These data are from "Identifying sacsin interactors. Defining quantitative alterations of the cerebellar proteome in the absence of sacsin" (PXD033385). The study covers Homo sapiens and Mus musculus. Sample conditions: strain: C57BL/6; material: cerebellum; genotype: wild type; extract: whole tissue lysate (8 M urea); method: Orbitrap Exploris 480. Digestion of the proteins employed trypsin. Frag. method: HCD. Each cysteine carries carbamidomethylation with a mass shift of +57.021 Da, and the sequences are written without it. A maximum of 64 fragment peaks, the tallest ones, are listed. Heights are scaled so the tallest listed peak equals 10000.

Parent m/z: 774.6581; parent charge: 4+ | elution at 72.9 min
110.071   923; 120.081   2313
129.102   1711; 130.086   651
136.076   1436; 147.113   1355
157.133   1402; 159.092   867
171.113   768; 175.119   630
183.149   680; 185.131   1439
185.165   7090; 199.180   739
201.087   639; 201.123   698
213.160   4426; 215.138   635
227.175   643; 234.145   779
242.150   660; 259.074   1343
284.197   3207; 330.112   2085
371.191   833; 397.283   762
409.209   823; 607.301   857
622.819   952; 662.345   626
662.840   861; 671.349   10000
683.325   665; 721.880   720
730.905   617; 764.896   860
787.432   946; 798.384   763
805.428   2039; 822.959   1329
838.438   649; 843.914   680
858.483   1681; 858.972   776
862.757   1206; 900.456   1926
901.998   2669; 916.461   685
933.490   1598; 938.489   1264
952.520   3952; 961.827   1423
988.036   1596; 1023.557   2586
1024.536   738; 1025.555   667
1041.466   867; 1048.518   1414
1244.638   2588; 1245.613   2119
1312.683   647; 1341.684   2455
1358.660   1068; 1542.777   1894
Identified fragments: y1 +K at 147.113, y7 at 805.428, y8 +Q at 933.490, y9 +D at 1048.518, y11 +PV at 1244.638, y11^2 at 622.819, y12 +P at 1341.684, y12^2 at 671.349, y13^2 +T at 721.880, y15^2 +DE at 843.914, y16^2 +I at 900.456, y22^3 at 862.757, y25^3 +ALL at 961.827, b2 +LV at 213.160, b3 +A at 284.197, b4 +L at 397.283, y1-H2O at 129.102, y1-NH3 at 130.086, y8-NH3 at 916.461, y12-H2O^2 at 662.345, y12-NH3^2 at 662.840, a2 at 185.165, int. AL-CO at 157.133, int. VA at 171.113, int. AL at 185.131, int. LL-CO at 199.180, int. TL at 215.138, int. LL at 227.175, int. PPVD at 409.209, Imm-F at 120.081, Imm-W at 159.092
Peptide: LVALLDTLDRWIDETPPVDQPSRFGNK
Assignment confidence: confident, 99%
Alternative assignments: none
Modified residues: none | Chemical formula: C139H219N37O43 | Error: -1.8 ppm | Intensity explained: 59% | Cleavages seen: 13 of 26 | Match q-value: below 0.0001 | Protein match: Serine/threonine-protein phosphatase 2A activator (Ptpa, P58389) | Order not shown by the fragments: L1-V2, D6-W11, D13-E14, P17-V18, P21-N26